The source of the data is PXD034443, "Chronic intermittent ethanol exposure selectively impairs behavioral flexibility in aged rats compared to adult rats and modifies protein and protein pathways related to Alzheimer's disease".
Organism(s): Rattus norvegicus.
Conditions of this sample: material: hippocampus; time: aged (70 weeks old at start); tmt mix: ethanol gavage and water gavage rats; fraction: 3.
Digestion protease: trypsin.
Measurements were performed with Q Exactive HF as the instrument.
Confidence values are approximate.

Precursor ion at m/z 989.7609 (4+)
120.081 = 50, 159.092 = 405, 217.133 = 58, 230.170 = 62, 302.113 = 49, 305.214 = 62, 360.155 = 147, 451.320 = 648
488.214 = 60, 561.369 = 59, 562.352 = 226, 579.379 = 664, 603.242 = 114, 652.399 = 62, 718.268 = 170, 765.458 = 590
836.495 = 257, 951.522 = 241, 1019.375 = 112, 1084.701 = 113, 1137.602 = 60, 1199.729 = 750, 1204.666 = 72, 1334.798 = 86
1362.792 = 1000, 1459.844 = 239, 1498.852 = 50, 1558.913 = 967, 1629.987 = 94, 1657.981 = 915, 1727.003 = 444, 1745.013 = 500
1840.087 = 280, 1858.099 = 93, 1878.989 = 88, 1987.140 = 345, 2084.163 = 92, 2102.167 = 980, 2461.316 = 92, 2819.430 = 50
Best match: (tmtpro)-SFIK(tmtpro)DYPVVSIEDPFDQDDWDAWQK(tmtpro), probability 0.99
Modified residues: a TMTpro tag on the N-terminus, a TMTpro tag on K4 and a TMTpro tag on K25 | Formula: C165[13C]21H270N34[15N]6O54 | Matched intensity: 96% | Neutral mass: 3955.014 Da
Interpreted peaks:
1362.79 → b6
2102.17 → b13
1558.91 → b8
1657.98 → b9
1199.73 → b5
579.38 → y2
451.32 → y1
765.46 → y3
1745.01 → b10
1727.00 → b10-H2O
159.09 → imm. W
1987.14 → b12
1840.09 → b11-H2O
836.50 → y4
951.52 → y5
1459.84 → b7
562.35 → y2-NH3
718.27 → int(PFDQDD)
360.16 → int(DPF)
603.24 → int(PFDQD)
1084.70 → b4
1629.99 → a9
1858.10 → b11
2084.16 → b13-H2O
2461.32 → b16
1334.80 → a6
652.40 → b3
305.21 → whole tag
1137.60 → y6
488.21 → int(PFDQ)
561.37 → y2-H2O
2819.43 → b19
120.08 → imm. F
302.11 → int(DW)